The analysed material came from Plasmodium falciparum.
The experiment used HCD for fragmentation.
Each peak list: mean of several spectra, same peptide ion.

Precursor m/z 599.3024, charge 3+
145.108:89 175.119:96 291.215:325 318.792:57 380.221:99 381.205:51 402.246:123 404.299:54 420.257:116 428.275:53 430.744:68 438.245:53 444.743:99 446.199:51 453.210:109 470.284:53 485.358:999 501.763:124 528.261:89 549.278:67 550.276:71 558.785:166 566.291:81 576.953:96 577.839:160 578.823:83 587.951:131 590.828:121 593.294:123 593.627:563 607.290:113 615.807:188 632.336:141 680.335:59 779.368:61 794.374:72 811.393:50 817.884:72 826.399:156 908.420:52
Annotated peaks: y(1) (175.119); y(3) (453.210); y(4) (566.291); y(5) (680.335); y(6) (794.374); y(7) (908.420); b(4)(2+) (380.221); b(5)(2+) (444.743); b(6)(2+) (501.763); b(7)(2+) (558.785); b(8)(2+) (615.807); b(11)(2+) (811.393); y(7)-NH3(2+) (446.199); b(7)-NH3(2+) (550.276); b(8)-NH3(2+) (607.290); parent-H2O(3+) (593.294); parent-NH3(3+) (593.627); tag ion (145.108)
Match: [+144.1021]-NNK[+144.1021]NENNNIYDR
Confidence: high
Alternatives: none
Modifications: an iTRAQ 4-plex tag on the N-terminus and an iTRAQ 4-plex tag on K3
Elemental formula: C68[13C]6H118N24[15N]2O26
Monoisotopic mass: 1794.8853 Da
Matched intensity: 41%
Residues the ladder does not order: N1-N4, Y10-D11